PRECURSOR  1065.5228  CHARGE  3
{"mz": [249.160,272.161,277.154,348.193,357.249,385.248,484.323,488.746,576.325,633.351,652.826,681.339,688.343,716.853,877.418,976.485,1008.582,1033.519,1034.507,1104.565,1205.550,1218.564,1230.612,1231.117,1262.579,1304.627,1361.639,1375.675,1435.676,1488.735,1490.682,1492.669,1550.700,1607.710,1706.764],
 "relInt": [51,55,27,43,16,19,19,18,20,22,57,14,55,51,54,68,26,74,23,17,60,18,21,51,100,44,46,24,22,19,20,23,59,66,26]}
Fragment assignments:
576.325: y4
976.485: y8
488.746: y8++
1262.579: y10 +ND[Carbamidomethyl]
1361.639: y11 +V
681.339: y11++
1492.669: y12 +M
1607.710: y13 +D
1706.764: y14 +V
1490.682: y26++
272.161: b3 +TLG
385.248: b4 +L
1104.565: b10
1304.627: b12 +EA
652.826: b12++
1375.675: b13 +A
688.343: b13++
1435.676: b26-H2O++
357.249: a4
249.160: internal LY-CO
277.154: internal LY
Proposed sequence: TLGLYGKDQQEAALVDMVND[Carbamidomethyl]GVEDLRC[Carbamidomethyl]K
Estimated confidence: speculative, 25%
Could also be: TLGLYGKDQQEAALVDMVNDGVED[Carbamidomethyl]LRC[Carbamidomethyl]K (speculative, 25%); TLGLYGKDQQEAALVDMVNDGVE[Carbamidomethyl]DLRC[Carbamidomethyl]K (speculative, 15%)
The fragments leave the site open.

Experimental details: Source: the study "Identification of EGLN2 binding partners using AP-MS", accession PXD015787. Source species: Homo sapiens. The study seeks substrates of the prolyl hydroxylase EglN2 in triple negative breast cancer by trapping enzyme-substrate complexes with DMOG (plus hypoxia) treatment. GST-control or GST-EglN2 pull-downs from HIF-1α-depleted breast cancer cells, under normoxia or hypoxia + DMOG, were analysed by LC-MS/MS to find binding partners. Digestion of the proteins employed trypsin. Spectra from Q Exactive, fragmentation method HCD.